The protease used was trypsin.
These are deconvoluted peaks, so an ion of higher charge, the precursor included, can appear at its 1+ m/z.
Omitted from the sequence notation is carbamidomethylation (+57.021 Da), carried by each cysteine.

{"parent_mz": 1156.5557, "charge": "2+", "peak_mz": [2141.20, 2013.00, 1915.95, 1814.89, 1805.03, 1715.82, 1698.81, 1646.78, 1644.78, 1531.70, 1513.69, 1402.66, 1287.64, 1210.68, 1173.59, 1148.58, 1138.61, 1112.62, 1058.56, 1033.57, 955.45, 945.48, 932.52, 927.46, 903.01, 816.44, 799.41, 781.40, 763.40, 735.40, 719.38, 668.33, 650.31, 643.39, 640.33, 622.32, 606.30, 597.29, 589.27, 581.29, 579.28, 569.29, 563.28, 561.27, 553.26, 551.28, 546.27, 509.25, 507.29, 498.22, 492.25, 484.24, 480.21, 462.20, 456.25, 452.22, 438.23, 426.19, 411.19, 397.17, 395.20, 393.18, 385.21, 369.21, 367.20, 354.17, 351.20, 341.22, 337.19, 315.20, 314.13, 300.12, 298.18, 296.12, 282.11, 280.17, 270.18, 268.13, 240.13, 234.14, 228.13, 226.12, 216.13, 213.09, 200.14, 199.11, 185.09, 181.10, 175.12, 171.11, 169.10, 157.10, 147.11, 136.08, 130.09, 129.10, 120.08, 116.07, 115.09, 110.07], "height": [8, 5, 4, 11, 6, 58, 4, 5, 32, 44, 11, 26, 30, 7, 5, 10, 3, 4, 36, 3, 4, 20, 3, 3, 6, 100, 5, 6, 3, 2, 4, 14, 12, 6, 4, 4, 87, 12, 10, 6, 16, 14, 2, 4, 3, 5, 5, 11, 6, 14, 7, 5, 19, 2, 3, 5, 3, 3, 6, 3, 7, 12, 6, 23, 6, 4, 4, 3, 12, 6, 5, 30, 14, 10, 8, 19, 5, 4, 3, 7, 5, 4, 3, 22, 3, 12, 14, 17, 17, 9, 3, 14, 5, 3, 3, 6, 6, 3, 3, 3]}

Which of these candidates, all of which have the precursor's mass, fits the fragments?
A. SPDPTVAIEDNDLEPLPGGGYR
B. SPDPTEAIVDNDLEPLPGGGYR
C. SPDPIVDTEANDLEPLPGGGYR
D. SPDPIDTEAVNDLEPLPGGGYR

Answer A: SPDPTVAIEDNDLEPLPGGGYR.

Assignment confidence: 99%
Fragment annotation:
y1+ 175.12
y4+ 452.22
y5+ 509.25
y6+ 606.30
y7+ 719.38
y8+ 816.44
y9+ 945.48
y10+ 1058.56
y11+ 1173.59
y12+ 1287.64
y13+ 1402.66
y14+ 1531.70
y15+ 1644.78
y16+ 1715.82
y17+ 1814.89
y18+ 1915.95
y19+ 2013.00
b2+ 185.09
b3+ 300.12
b4+ 397.17
b5+ 498.22
b6+ 597.29
b7+ 668.33
b8+ 781.40
y6-NH3+ 589.27
y8-NH3+ 799.41
y9-H2O+ 927.46
y14-H2O+ 1513.69
y16-NH3+ 1698.81
b3-H2O+ 282.11
b5-H2O+ 480.21
b6-H2O+ 579.28
b7-H2O+ 650.31
b8-H2O+ 763.40
a2+ 157.10
a6+ 569.29
a7+ 640.33
int VA 171.11
int PT-H2O 181.10
int PT 199.11
int PD 213.09
int PTV-H2O 280.17
int DPT-H2O 296.12
int PTV 298.18
int DPT 314.13
int PTVA 369.21
int PDPT 411.19
int PDPTVA 581.29
Y immonium 136.08